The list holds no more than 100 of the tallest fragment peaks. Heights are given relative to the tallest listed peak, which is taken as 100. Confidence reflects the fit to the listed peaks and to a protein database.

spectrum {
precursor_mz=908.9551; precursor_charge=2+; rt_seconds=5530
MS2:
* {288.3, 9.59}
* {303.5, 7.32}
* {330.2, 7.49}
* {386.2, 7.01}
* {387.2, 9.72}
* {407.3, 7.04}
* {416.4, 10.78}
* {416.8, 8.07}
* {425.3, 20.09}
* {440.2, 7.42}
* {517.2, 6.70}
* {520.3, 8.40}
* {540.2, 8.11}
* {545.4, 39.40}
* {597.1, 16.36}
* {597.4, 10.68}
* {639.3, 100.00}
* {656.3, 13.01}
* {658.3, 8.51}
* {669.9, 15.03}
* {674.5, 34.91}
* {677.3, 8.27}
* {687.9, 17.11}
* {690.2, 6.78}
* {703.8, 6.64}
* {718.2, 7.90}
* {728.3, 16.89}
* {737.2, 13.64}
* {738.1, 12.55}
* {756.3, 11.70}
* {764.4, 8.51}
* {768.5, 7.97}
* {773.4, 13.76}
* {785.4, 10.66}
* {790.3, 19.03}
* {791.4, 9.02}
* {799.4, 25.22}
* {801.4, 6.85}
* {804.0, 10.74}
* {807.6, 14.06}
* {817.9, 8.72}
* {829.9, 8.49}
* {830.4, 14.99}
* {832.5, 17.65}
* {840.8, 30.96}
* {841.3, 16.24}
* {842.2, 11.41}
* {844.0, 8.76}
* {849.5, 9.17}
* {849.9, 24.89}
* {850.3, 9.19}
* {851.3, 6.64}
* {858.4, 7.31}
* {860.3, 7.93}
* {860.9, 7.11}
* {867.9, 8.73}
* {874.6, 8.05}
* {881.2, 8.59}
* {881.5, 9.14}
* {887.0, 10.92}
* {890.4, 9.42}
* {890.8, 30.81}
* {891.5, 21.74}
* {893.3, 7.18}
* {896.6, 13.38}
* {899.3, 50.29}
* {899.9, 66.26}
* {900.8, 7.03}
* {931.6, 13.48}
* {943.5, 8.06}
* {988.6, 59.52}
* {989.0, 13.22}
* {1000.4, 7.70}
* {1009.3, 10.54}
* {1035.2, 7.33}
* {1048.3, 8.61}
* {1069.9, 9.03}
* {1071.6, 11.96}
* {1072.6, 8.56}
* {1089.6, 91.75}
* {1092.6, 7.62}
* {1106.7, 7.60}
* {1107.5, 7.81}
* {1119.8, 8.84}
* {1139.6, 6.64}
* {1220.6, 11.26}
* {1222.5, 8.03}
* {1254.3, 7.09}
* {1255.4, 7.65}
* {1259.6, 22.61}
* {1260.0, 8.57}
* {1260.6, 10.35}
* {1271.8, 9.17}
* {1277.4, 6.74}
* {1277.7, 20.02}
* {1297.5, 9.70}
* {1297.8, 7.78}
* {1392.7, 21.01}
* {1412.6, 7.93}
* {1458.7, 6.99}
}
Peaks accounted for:
y2 +RK: 303.5
y3 +L: 416.4
y4 +E: 545.4
y5 +E: 674.5
y6 +V: 773.4
y7 +T: 874.6
y8 +G: 931.6
y9 +G: 988.6
y10 +T: 1089.6
y11 +M: 1220.6
y12 +G: 1277.7
y12++: 639.3
y13 +D: 1392.7
y15++ +TL: 804.0
b4: 425.3
b5 +D: 540.2
b6 +G: 597.4
b7 +M: 728.3
b10 +TGG: 943.5
y10-H2O: 1071.6
y12-H2O: 1259.6
b4-H2O: 407.3
a8: 801.4
a9: 858.4
precursor-H2O++: 899.9
y10-H2O isotope: 1072.6
Best candidate: [-17.0265]-QVTLDGMTGGTVEELRK (confidence 99%)
Chemical formula: C76H129N21O28S | Mass error: -4.4 ppm | Bond coverage: 13 of 16 | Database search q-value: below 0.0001 | Source protein: Non-specific serine/threonine protein kinase (AB1Y20_001967, A0AB34J833) | Protein positions: 115-131 | Order not fixed by the main ion series: Q1-V2, T3-L4, R16-K17

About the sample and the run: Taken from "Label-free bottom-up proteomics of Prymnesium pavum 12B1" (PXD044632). Taxon: Prymnesium parvum. Conditions of this sample: strain: 12B1; material: lyophilized cell pellet; extract: tryptic peptides (urea/SDS lysate). The proteins were cleaved with trypsin. MS/MS on Orbitrap Fusion, fragmentation by CID. Low-resolution MS/MS; allow 0.5 m/z on fragment masses.